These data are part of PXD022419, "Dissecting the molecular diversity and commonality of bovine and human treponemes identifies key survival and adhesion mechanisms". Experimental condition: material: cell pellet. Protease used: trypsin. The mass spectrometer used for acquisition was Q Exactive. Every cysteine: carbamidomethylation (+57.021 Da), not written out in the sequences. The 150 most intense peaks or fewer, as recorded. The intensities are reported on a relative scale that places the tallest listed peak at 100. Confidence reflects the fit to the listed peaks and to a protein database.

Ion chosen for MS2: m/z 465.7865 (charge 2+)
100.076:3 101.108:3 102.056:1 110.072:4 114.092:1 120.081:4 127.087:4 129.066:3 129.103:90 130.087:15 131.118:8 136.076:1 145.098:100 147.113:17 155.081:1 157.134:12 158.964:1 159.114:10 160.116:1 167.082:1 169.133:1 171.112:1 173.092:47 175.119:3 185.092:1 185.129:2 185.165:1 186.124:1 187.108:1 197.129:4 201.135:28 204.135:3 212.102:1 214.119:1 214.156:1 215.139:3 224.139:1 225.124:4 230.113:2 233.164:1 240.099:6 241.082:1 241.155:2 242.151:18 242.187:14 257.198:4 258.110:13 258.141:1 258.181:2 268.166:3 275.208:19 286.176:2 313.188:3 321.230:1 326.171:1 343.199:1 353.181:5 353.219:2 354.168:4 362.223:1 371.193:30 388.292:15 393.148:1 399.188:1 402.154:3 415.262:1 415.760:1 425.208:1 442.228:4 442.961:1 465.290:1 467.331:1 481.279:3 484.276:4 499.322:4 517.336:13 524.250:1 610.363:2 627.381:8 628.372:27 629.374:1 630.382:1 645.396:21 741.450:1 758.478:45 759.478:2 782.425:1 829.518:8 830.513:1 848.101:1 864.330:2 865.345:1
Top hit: TALQELKK [99%]
Explained intensity: 82%
Cleavages seen: 7 of 7
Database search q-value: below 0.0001
Residues the ladder does not order: none
Peaks accounted for:
| m/z | ion |
|---|---|
| 147.113 | y1 |
| 275.208 | y2 |
| 388.292 | y3 |
| 517.336 | y4 |
| 645.396 | y5 |
| 758.478 | y6 |
| 829.518 | y7 |
| 415.262 | y7²⁺ |
| 173.092 | b2 |
| 286.176 | b3 |
| 129.103 | y1-H2O |
| 130.087 | y1-NH3 |
| 257.198 | y2-H2O |
| 499.322 | y4-H2O |
| 627.381 | y5-H2O |
| 628.372 | y5-NH3 |
| 741.450 | y6-NH3 |
| 155.081 | b2-H2O |
| 268.166 | b3-H2O |
| 145.098 | a2 |
| 258.181 | a3 |
| 157.134 | int AL-CO |
| 185.129 | int AL |
| 214.156 | int LQ-CO |
| 230.113 | int QE-CO |
| 240.099 | int QE-H2O |
| 242.151 | int LQ |
| 242.187 | int LK |
| 258.110 | int QE |
| 313.188 | int ALQ |
| 353.181 | int LQE-H2O |
| 371.193 | int LQE |
| 442.228 | int ALQE |
| 484.276 | int LQEL |
| 101.108 | K immonium |
| 102.056 | E immonium |
| 629.374 | y5-NH3 13C |
| 630.382 | y5-NH3 13C2 |
| 759.478 | y6 13C |
| 830.513 | y7 13C |